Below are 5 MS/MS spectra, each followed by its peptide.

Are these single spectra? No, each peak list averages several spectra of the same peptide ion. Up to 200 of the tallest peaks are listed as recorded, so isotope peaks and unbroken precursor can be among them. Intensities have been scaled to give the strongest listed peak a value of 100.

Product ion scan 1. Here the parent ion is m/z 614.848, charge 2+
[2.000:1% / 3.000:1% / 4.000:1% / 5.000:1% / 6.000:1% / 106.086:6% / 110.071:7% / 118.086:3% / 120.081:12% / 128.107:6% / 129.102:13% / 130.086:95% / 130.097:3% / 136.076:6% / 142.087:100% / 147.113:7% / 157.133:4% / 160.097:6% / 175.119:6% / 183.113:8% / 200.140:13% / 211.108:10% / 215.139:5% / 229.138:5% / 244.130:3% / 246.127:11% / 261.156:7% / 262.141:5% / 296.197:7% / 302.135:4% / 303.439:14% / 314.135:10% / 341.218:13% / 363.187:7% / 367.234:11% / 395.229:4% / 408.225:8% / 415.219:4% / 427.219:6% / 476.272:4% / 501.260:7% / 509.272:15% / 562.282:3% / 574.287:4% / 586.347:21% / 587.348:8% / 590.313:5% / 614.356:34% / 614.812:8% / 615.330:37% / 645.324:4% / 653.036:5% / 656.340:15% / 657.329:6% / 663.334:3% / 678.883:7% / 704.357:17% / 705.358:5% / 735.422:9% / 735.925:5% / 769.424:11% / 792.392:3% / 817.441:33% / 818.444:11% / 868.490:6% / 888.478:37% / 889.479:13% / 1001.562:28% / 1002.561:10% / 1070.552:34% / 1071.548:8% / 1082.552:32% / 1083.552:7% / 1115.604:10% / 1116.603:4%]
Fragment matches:
- y1+, 147.113
- y2+, 262.141
- y3+, 363.187
- y4+, 476.272
- y5+, 590.313
- y6+, 704.357
- y7+, 817.441
- y8+, 888.478
- y9+, 1001.562
- y10+, 1115.604
- b3+, 341.218
- y1-H2O+, 129.102
- y1-NH3+, 130.086
- y2-H2O+, 244.130
- b2-NH3+, 211.108
- b4-NH3+, 395.229
- a2+, 200.140
- int(LT), 215.139
- y6+ isotope, 705.358
- y7+ isotope, 818.444
- y8+ isotope, 889.479
- y9+ isotope, 1002.561
- y10+ isotope, 1116.603
Leading candidate: INLALNNLTDK - 99%
Mods: none | Monoisotopic mass: 1227.6823 Da

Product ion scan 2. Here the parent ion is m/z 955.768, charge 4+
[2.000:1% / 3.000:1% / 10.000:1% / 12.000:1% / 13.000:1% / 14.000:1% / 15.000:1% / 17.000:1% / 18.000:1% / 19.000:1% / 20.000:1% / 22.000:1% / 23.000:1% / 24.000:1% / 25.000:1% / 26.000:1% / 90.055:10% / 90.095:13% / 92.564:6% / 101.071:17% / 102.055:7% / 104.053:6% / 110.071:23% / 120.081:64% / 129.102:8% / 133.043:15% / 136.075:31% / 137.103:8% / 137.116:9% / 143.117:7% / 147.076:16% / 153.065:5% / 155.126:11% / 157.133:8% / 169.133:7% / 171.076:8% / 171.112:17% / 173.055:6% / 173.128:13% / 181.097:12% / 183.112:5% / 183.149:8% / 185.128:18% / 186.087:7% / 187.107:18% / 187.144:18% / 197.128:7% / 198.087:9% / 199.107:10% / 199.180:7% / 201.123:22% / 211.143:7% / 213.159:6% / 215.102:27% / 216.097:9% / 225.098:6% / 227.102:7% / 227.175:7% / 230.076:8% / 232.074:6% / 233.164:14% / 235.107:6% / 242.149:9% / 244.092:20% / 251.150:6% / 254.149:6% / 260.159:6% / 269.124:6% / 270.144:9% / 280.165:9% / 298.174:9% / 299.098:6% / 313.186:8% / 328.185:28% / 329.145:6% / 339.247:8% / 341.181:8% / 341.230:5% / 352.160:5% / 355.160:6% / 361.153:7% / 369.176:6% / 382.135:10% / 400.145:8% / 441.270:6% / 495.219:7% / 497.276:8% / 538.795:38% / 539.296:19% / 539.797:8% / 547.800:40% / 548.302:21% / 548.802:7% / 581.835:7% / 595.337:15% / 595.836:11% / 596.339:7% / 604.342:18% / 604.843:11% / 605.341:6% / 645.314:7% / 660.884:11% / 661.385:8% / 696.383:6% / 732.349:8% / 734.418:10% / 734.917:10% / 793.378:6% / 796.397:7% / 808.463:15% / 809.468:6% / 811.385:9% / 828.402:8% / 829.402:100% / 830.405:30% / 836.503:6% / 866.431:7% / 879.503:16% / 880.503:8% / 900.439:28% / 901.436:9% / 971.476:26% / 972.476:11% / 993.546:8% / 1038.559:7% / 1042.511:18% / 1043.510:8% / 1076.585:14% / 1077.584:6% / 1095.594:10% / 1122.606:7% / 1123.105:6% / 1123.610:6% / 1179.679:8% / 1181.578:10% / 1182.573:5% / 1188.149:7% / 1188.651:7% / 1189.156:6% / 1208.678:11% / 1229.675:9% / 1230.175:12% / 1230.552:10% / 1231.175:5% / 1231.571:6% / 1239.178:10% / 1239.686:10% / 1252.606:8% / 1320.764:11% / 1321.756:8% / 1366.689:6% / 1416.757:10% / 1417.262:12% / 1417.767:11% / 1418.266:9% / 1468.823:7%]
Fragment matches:
- y1+, 90.055
- y2+, 147.076
- y3+, 260.159
- b2+, 185.128
- b3+, 341.230
- b7+, 808.463
- b8+, 879.503
- b9+, 993.546
- b9++, 497.276
- b10++, 547.800
- b11++, 604.342
- b12+, 1320.764
- b12++, 660.884
- b13++, 734.418
- b22++, 1188.149
- b26++, 1416.757
- y3-H2O+, 242.149
- b10-H2O+, 1076.585
- b10-H2O++, 538.795
- b11-H2O++, 595.337
- b21-H2O++, 1122.606
- b23-H2O++, 1229.675
- a2+, 157.133
- int(DGG), 230.076
- int(DIV), 328.185
- int(VDGG), 329.145
- int(PQE), 355.160
- imm(Q), 101.071
- imm(E), 102.055
- imm(H), 110.071
- imm(F), 120.081
- b10-H2O++ isotope, 539.296
- b10-H2O++ 2nd isotope, 539.797
- b10++ isotope, 548.302
- b10++ 2nd isotope, 548.802
- b11-H2O++ isotope, 595.836
- b11-H2O++ 2nd isotope, 596.339
- b11++ isotope, 604.843
- b11++ 2nd isotope, 605.341
- b12++ isotope, 661.385
- b13++ isotope, 734.917
- b7+ isotope, 809.468
- b8+ isotope, 880.503
- b10-H2O+ isotope, 1077.584
- b21-H2O++ isotope, 1123.105
- b21-H2O++ 2nd isotope, 1123.610
- b22++ isotope, 1188.651
- b22++ 2nd isotope, 1189.156
- b23-H2O++ isotope, 1230.175
- b12+ isotope, 1321.756
- b26++ isotope, 1417.262
- b26++ 2nd isotope, 1417.767
- b26++ 3rd isotope, 1418.266
Leading candidate: IARPQEIANTILFLASDLASHITLQDIVVDGGSTLGA - 90%
Mods: none | Monoisotopic mass: 3819.0418 Da

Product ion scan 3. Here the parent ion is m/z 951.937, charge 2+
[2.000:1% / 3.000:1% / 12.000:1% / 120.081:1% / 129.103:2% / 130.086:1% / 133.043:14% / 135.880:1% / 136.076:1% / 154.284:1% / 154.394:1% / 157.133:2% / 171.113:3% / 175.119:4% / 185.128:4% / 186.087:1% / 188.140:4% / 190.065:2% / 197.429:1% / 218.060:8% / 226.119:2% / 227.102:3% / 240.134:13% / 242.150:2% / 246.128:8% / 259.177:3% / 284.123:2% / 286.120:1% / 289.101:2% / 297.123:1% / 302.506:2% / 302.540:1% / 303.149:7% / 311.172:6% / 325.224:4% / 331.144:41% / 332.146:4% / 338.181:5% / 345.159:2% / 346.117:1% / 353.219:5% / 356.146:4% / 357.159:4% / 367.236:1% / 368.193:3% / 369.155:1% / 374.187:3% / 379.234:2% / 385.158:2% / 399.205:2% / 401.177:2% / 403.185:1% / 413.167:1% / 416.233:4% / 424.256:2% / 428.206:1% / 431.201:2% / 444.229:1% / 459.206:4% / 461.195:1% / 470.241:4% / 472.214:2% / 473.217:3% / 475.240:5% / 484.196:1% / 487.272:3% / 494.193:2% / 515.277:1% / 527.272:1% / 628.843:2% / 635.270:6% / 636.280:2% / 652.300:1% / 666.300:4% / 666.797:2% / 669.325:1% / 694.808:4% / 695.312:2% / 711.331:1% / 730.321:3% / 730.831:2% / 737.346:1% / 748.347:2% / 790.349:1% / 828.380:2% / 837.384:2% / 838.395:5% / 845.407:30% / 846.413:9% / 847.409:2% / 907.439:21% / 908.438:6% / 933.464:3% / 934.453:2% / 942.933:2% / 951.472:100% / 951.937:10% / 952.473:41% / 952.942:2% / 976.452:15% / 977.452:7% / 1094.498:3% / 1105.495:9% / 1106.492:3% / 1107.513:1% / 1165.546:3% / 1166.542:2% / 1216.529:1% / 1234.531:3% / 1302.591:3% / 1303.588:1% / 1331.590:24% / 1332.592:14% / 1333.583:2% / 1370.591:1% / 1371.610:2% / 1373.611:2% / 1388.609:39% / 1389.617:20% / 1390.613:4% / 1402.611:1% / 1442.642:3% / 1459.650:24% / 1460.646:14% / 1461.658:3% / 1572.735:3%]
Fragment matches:
- y1+, 175.119
- y2+, 338.181
- y3+, 475.240
- y4+, 635.270
- y5+, 748.347
- y6+, 845.407
- y7+, 976.452
- y8+, 1105.495
- y9+, 1234.531
- y10+, 1331.590
- y10++, 666.300
- y11+, 1388.609
- y11++, 694.808
- y12+, 1459.650
- y12++, 730.321
- y13+, 1572.735
- b2+, 171.113
- b3+, 331.144
- b4+, 444.229
- y6-NH3+, 828.380
- y9-H2O+, 1216.529
- y11-H2O+, 1370.591
- y12-NH3+, 1442.642
- a3+, 303.149
- a4+, 416.233
- parent-H2O++, 942.933
- parent++, 951.937
- int(IA-CO), 157.133
- int(IA), 185.128
- int(GC(+57.02)-CO), 190.065
- int(GC(+57.02)), 218.060
- int(AGP), 226.119
- int(PE), 227.102
- int(IAG), 242.150
- int(GPE), 284.123
- int(C(+57.02)IA), 345.159
- int(PEE), 356.146
- int(GPEE), 413.167
- imm(C(cam)), 133.043
- imm(Y), 136.076
- b3+ isotope, 332.146
- y4+ isotope, 636.280
- y10++ isotope, 666.797
- y11++ isotope, 695.312
- y12++ isotope, 730.831
- y6+ isotope, 846.413
- y6+ 2nd isotope, 847.409
- y7+ isotope, 977.452
- y8+ isotope, 1106.492
- y8+ 2nd isotope, 1107.513
- y10+ isotope, 1332.592
- y10+ 2nd isotope, 1333.583
- y11-H2O+ isotope, 1371.610
- y11+ isotope, 1389.617
- y11+ 2nd isotope, 1390.613
- y12+ isotope, 1460.646
- y12+ 2nd isotope, 1461.658
Leading candidate: IGC(+57.02)IAGPEEMPLC(+57.02)HYR - 99%
Mods: carbamidomethylation on C3 and carbamidomethylation on C13 | Monoisotopic mass: 1901.8586 Da

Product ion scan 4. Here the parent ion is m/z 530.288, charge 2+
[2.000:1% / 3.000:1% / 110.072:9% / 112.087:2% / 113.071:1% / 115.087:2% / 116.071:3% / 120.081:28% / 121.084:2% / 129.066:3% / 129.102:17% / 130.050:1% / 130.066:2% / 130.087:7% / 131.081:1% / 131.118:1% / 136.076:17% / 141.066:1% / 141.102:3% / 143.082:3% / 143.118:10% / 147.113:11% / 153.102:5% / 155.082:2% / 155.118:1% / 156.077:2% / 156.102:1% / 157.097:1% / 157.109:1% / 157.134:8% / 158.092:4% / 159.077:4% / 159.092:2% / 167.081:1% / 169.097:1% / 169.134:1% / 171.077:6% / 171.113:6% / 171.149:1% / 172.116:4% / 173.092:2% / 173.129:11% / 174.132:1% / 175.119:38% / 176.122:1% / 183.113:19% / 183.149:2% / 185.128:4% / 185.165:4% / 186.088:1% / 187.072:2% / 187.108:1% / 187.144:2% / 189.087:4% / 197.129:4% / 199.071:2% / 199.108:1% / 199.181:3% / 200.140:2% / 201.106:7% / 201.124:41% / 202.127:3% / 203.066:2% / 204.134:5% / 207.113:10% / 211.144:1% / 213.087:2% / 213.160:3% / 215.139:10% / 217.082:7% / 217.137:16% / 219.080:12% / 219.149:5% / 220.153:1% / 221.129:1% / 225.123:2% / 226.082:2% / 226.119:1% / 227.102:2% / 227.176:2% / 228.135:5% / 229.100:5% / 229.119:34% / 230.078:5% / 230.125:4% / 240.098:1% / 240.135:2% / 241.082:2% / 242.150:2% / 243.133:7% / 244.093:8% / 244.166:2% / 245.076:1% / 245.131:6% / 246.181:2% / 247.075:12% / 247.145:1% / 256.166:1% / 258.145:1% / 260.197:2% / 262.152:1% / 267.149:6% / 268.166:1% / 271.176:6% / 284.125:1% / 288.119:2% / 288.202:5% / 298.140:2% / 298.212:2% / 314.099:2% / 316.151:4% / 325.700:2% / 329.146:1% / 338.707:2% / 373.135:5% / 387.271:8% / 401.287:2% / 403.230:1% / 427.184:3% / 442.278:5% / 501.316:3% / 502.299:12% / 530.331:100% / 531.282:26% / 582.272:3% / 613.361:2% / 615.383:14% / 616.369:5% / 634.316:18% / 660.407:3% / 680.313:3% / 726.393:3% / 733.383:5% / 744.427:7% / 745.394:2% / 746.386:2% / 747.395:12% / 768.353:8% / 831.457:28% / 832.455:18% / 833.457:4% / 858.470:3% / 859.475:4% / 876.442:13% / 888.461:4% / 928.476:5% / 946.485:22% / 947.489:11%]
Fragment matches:
- y1+, 175.119
- y2+, 288.202
- y3+, 387.271
- y4+, 502.299
- y5+, 615.383
- y6+, 744.427
- y7+, 831.457
- y8+, 946.485
- b2+, 229.119
- b3+, 316.151
- y1-H2O+, 157.109
- y1-NH3+, 158.092
- y2-NH3+, 271.176
- y8-H2O+, 928.476
- b3-H2O+, 298.140
- b4-H2O+, 427.184
- a2+, 201.124
- imm(R-NH3), 112.087
- y1+ isotope, 176.122
- a2+ isotope, 202.127
- b2+ isotope, 230.125
- y7+ isotope, 832.455
- y7+ 2nd isotope, 833.457
- y8+ isotope, 947.489
Leading candidate: IDSEIDVLR - 99%
Mods: none | Monoisotopic mass: 1058.5608 Da

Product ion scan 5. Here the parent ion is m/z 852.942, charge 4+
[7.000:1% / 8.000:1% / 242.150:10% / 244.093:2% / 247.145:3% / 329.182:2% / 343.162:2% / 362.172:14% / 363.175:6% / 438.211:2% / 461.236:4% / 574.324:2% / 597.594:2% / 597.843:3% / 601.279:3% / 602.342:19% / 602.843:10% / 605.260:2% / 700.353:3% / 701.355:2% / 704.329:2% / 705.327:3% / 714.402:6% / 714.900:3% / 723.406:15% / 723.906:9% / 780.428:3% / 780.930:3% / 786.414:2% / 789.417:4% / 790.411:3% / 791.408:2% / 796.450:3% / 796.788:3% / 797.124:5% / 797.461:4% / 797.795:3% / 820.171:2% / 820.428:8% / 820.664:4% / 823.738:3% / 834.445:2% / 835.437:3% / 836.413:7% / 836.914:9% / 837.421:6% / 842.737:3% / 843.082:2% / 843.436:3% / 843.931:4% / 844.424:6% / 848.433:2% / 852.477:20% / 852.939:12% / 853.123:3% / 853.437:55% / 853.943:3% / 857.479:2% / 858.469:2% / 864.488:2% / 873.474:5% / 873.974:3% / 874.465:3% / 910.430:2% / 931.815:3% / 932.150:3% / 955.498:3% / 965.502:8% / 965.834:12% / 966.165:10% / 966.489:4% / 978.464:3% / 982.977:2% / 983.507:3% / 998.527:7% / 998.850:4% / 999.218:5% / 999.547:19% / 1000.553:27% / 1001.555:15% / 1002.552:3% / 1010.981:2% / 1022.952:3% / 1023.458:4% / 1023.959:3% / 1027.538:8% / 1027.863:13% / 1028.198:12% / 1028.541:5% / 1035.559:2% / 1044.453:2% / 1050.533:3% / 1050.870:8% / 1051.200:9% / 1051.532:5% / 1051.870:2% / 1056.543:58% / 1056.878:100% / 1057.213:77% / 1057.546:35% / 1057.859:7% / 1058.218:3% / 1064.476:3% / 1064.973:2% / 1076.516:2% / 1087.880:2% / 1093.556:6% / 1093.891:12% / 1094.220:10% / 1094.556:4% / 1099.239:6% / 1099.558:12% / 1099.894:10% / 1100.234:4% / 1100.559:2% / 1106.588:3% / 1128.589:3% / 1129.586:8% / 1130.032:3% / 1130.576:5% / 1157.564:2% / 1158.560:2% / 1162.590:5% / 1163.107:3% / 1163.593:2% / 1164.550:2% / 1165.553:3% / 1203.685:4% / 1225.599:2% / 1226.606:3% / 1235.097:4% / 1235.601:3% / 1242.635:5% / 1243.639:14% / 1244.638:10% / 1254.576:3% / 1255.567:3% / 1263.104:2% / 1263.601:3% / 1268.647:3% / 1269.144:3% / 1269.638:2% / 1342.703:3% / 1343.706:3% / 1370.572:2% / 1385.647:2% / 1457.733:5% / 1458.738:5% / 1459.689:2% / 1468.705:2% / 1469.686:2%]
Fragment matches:
- y13++, 780.428
- y16++, 998.527
- y19++, 1162.590
- y21++, 1268.647
- y23+++, 931.815
- y24+++, 965.502
- y26+++, 1027.538
- y27+++, 1056.543
- y28+++, 1099.239
- b2+, 242.150
- b3+, 329.182
- b8+, 873.474
- y11-NH3+, 1342.703
- b7-NH3+, 700.353
- parent-H2O++++, 848.433
- parent++++, 852.939
- b7-NH3+ isotope, 701.355
- y13++ isotope, 780.930
- b8+ isotope, 874.465
- y23+++ isotope, 932.150
- y24+++ isotope, 965.834
- y24+++ 2nd isotope, 966.165
- y24+++ 3rd isotope, 966.489
- y26+++ isotope, 1027.863
- y26+++ 2nd isotope, 1028.198
- y26+++ 3rd isotope, 1028.541
- y27+++ isotope, 1056.878
- y27+++ 2nd isotope, 1057.213
- y27+++ 3rd isotope, 1057.546
- y28+++ isotope, 1099.558
- y28+++ 2nd isotope, 1099.894
- y28+++ 3rd isotope, 1100.234
- y19++ isotope, 1163.107
- y19++ 2nd isotope, 1163.593
- y21++ isotope, 1269.144
- y21++ 2nd isotope, 1269.638
- y11-NH3+ isotope, 1343.706
Leading candidate: IQSSVTTRPDISQSYWTVWGMRKNEALVR - 90%
Mods: none | Monoisotopic mass: 3407.7408 Da

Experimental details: The sample derives from Escherichia coli. The peptide ions were fragmented by HCD.